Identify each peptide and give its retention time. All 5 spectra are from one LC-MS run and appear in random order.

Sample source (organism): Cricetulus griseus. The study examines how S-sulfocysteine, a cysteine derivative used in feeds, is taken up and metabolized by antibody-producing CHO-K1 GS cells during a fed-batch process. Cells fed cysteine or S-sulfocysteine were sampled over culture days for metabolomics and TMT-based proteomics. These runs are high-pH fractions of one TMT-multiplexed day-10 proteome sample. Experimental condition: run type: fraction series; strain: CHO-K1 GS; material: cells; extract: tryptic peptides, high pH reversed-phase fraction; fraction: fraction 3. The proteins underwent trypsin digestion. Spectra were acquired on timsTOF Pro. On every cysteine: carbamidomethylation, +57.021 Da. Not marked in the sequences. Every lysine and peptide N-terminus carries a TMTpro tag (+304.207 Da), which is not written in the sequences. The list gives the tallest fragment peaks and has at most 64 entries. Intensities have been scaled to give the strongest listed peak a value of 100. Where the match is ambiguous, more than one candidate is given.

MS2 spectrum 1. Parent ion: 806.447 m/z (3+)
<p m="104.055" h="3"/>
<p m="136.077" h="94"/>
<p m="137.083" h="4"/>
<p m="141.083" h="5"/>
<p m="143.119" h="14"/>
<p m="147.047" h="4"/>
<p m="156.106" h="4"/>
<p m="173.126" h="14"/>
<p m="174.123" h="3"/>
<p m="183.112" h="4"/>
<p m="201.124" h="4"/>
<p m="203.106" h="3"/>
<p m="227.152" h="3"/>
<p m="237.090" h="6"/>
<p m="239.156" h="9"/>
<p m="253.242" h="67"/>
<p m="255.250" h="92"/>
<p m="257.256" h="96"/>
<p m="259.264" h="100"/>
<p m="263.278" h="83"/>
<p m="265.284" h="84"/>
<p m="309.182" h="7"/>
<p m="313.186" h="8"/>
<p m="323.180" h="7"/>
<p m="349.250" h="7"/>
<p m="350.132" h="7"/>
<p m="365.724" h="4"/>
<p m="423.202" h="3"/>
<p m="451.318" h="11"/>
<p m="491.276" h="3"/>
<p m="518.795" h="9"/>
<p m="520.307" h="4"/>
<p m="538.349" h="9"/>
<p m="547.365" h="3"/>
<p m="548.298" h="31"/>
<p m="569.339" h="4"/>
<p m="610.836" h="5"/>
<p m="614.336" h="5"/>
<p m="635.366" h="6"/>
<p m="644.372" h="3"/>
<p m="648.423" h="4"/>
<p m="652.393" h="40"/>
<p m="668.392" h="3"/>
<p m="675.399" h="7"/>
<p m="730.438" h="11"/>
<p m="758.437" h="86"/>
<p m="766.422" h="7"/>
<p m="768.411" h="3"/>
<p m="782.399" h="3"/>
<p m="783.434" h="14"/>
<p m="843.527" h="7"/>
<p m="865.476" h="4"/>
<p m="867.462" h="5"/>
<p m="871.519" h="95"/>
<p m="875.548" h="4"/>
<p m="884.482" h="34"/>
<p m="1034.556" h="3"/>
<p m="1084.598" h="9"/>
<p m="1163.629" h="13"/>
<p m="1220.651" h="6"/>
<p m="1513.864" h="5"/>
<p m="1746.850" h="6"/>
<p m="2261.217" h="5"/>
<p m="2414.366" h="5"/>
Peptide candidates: {"EGGPLLYEGISLTMNSK": 0.99}
Labelled peaks:
  451.32 y1
  538.35 y2
  652.39 y3
  783.43 y4
  884.48 y5
  1084.60 y7
  491.28 b2
  548.30 b3
  758.44 b5
  871.52 b6
  1163.63 b8
  1220.65 b9
  635.37 y3-NH3
  867.46 y5-NH3
  520.31 a3
  730.44 a5
  843.53 a6
  350.13 internal YEG
  104.06 immonium M
  136.08 immonium Y
Retention time: 150.4 min

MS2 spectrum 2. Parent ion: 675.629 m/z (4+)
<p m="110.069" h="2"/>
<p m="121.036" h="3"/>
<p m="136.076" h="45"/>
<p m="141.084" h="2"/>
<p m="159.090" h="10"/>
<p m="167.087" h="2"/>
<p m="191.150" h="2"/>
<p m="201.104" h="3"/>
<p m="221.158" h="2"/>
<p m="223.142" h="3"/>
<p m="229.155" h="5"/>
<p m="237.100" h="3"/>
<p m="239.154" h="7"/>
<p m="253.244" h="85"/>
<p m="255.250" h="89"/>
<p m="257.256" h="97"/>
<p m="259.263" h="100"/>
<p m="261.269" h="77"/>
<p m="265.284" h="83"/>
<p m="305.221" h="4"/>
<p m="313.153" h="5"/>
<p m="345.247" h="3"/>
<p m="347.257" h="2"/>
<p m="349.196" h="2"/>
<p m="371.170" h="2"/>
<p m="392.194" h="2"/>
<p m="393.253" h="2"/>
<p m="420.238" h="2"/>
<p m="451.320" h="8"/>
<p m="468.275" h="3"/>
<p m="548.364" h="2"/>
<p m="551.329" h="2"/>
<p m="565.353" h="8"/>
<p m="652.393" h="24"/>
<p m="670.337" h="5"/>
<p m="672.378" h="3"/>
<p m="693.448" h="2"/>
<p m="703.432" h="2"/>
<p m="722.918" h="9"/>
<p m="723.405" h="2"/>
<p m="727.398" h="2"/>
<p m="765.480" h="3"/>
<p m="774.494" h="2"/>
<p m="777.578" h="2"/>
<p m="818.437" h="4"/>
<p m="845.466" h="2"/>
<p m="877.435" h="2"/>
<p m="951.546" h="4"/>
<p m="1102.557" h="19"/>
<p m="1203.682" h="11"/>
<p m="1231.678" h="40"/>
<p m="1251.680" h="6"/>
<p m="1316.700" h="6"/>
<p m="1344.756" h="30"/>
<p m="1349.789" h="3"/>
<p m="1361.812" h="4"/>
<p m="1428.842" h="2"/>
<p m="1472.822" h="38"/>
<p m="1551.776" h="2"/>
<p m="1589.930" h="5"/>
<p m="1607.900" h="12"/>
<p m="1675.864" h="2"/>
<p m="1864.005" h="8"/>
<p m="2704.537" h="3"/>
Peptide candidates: {"YSDKELQYIDAISNK": 0.99}
Labelled peaks:
  451.32 y1
  565.35 y2
  652.39 y3
  765.48 y4
  951.55 y6
  468.28 b1
  670.34 b3
  1231.68 b5
  1344.76 b6
  1472.82 b7
  818.44 b8++
  1864.01 b10
  1203.68 a5
  136.08 immonium Y
Retention time: 125.9 min

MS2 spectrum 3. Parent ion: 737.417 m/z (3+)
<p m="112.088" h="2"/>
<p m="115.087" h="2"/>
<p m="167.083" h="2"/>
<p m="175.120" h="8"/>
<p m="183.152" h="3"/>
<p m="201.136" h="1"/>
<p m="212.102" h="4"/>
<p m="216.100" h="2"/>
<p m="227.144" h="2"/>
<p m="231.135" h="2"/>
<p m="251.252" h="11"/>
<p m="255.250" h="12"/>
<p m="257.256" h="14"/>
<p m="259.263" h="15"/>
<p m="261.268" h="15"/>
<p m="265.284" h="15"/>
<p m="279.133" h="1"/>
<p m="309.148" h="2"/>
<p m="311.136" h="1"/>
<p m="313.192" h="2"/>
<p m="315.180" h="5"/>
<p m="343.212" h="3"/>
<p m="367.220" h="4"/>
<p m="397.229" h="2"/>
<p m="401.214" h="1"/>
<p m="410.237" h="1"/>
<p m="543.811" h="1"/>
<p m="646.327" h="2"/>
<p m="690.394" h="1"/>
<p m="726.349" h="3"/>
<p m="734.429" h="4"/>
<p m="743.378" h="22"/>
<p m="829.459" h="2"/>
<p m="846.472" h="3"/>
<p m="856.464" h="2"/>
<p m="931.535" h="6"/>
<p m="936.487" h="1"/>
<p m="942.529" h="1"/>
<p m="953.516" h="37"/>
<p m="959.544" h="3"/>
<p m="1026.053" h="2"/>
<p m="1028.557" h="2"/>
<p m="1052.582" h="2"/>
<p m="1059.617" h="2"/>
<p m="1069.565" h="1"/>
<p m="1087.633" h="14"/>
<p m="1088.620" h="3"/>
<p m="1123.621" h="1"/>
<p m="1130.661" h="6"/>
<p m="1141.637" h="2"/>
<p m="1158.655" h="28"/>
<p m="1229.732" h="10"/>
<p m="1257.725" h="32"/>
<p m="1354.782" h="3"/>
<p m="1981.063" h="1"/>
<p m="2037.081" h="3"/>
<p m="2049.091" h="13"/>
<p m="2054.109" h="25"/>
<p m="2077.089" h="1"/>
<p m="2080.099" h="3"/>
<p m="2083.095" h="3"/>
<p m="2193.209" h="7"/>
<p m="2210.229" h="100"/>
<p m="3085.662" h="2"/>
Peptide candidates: {"RQEQIQAVPIPNSQAAR": 0.99}
Labelled peaks:
  175.12 y1
  646.33 y6
  743.38 y7
  856.46 y8
  953.52 y9
  1052.58 y10
  1123.62 y11
  846.47 b4
  1158.66 b7
  1257.73 b8
  1354.78 b9
  734.43 b10++
  726.35 y7-NH3
  936.49 y9-NH3
  829.46 b4-NH3
  942.53 b5-NH3
  1141.64 b7-NH3
  1130.66 a7
  1229.73 a8
  2210.23 precursor
  112.09 immonium R-NH3
Retention time: 72.2 min

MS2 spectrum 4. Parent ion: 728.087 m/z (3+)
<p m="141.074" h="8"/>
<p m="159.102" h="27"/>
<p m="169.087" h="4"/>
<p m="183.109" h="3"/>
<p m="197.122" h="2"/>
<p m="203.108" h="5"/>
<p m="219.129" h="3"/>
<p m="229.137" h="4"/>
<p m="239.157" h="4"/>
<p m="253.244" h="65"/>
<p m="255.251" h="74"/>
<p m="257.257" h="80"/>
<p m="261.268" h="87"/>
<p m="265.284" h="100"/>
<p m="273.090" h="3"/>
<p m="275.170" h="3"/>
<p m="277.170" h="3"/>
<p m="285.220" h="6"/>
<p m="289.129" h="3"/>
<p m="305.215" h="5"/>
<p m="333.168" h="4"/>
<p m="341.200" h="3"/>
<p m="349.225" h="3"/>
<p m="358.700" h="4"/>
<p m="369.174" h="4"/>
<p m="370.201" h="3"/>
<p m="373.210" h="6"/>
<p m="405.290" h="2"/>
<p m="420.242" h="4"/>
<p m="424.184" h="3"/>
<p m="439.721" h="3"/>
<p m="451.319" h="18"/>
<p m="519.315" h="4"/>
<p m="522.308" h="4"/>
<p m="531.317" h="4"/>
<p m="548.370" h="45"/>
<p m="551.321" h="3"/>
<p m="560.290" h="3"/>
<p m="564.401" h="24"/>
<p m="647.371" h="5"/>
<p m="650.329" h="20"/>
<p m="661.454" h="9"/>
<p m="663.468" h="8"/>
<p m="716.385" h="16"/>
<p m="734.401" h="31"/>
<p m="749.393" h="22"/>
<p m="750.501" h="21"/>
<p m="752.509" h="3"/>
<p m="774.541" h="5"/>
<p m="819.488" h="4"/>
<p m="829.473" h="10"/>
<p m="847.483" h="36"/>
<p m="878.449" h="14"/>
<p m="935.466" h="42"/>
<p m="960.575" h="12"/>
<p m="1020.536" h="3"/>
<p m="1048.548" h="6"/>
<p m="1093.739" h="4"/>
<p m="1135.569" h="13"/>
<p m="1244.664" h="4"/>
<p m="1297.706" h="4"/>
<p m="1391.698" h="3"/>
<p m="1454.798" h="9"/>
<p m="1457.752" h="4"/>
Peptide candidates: {"DTEVEGLSATTLLPK": 0.99}
Labelled peaks:
  451.32 y1
  548.37 y2
  661.45 y3
  774.54 y4
  420.24 b1
  650.33 b3
  749.39 b4
  878.45 b5
  935.47 b6
  1048.55 b7
  1135.57 b8
  373.21 internal LSAT
  305.22 cleaved tag
Likely co-fragmented peptide: VDQSILTGESVSVIK, charge 3, m/z 728.43; its peaks: y2 564.40, b3 647.37, y3 663.47, b4 734.40, y4 750.50, b5 847.48
Retention time: 131.1 min

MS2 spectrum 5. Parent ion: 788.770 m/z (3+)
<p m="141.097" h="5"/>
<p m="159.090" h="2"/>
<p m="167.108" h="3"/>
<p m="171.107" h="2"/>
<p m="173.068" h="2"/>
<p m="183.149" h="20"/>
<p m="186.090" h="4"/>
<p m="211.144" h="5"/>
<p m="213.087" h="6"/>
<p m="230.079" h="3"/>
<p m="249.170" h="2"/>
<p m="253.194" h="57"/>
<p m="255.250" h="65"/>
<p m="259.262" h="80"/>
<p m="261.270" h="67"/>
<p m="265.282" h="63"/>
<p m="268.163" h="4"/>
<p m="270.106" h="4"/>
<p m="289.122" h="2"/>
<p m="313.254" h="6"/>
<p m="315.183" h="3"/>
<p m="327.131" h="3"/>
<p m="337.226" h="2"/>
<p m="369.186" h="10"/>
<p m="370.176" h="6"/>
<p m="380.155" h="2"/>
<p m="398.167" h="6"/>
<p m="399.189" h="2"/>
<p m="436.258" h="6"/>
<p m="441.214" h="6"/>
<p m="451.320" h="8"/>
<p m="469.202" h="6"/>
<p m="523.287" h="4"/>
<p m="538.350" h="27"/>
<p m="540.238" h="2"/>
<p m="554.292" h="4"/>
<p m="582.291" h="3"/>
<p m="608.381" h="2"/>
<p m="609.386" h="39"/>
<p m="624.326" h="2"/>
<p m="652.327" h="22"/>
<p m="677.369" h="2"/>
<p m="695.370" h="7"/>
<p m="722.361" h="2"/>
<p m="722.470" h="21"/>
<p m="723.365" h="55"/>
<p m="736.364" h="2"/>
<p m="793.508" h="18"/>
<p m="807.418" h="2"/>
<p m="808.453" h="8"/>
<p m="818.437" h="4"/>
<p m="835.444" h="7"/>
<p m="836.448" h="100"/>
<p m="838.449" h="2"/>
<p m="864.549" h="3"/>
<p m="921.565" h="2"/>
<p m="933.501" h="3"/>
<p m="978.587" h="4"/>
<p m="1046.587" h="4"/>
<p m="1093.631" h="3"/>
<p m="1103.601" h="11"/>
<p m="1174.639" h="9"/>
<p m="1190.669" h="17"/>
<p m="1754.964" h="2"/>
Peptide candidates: {"MSEALPLGAPDGGAALASK": 0.99}
Labelled peaks:
  451.32 y1
  538.35 y2
  609.39 y3
  722.47 y4
  793.51 y5
  864.55 y6
  921.57 y7
  978.59 y8
  1190.67 y10
  436.26 b1
  523.29 b2
  652.33 b3
  723.37 b4
  836.45 b5
  933.50 b6
  1046.59 b7
  1103.60 b8
  1174.64 b9
  818.44 b5-H2O
  624.33 a3
  695.37 a4
  808.45 a5
  183.15 internal LP-CO
  211.14 internal LP
  213.09 internal PD
  268.16 internal PLG
  270.11 internal PDG
  327.13 internal PDGG
  398.17 internal PDGGA
  469.20 internal PDGGAA
Retention time: 127.4 min